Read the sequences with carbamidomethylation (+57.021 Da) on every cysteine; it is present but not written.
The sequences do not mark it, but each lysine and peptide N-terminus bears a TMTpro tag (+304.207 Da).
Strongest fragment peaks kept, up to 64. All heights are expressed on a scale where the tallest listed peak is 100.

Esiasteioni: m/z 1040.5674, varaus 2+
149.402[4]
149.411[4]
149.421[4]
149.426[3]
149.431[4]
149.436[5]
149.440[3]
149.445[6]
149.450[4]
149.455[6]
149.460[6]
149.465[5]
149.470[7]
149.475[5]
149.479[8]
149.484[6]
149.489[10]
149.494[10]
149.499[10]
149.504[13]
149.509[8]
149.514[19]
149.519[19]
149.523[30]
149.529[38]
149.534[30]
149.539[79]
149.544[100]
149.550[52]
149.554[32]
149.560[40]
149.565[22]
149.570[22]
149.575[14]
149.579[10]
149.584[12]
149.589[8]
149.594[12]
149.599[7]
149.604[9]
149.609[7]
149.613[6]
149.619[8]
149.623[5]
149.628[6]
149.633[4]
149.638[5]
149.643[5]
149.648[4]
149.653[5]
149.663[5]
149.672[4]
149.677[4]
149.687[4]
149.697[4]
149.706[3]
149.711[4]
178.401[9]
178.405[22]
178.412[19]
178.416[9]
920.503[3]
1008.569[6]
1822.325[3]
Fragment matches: 920.50 = b6; 1008.57 = parent-CH4SO++
Sequence: AQTVTDSM(+15.99)FAVASK (uncertain, 60%)

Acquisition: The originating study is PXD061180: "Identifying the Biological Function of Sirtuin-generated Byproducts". The sample was sourced from Homo sapiens. Sample conditions: strain: HCT116; material: cell lysate; extract: soluble fraction after 48-58 °C heat gradient; multiplexed treatments: water control, O-acetyl-ADP-ribose, ADP-ribose, nicotinamide, NAD, AMP (1 mM each). The protease used was trypsin. Instrument and fragmentation method: Orbitrap Fusion Lumos, HCD.